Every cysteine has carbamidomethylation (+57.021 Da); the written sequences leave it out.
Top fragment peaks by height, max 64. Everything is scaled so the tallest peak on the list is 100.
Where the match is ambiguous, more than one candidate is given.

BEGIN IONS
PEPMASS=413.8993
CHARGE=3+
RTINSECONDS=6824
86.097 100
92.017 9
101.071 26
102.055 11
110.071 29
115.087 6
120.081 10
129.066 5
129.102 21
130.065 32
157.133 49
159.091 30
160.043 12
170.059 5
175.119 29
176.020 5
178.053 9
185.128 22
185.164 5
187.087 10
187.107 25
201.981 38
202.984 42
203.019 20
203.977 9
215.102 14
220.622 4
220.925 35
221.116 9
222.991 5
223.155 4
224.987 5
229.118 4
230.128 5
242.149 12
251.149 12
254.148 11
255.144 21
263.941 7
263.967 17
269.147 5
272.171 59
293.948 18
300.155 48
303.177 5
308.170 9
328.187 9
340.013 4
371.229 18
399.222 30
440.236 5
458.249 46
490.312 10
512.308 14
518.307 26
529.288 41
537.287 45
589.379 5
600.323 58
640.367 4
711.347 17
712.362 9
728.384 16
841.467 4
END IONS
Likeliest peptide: ALDVLQAAWPR (confidence 0.99)
PTMs: none; Elemental formula: C57H90N16O15; Theoretical neutral mass: 1238.6772 Da; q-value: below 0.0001; From protein: Bifunctional protein PutA (putA, Q9I5F6); Taxon: Pseudomonas aeruginosa; Order taken from the database: A1-L2
Fragment ions: {"imm L/I": 86.097, "imm Q": 101.071, "a2": 157.133, "imm W": 159.091, "y1": 175.119, "b2": 185.128, "internal DV-28": 187.107, "internal DV": 215.102, "y3-17^2": 221.116, "internal LD": 229.118, "internal LQ": 242.149, "y2-17": 255.144, "y2": 272.171, "b3": 300.155, "internal LDV": 328.187, "a4": 371.229, "b4": 399.222, "y3-18": 440.236, "y3": 458.249, "b5": 512.308, "y4": 529.288, "y5": 600.323, "b6": 640.367, "y6": 728.384, "y7": 841.467}

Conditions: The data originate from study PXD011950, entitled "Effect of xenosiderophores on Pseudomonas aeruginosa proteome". Taxonomy: Pseudomonas aeruginosa PAO1. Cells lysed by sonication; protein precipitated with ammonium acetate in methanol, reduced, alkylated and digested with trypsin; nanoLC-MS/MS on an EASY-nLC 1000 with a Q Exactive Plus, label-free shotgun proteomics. Sample details: strain: PAO1; material: cell lysate; medium: iron-starvation medium. Enzymatic digestion was performed using trypsin.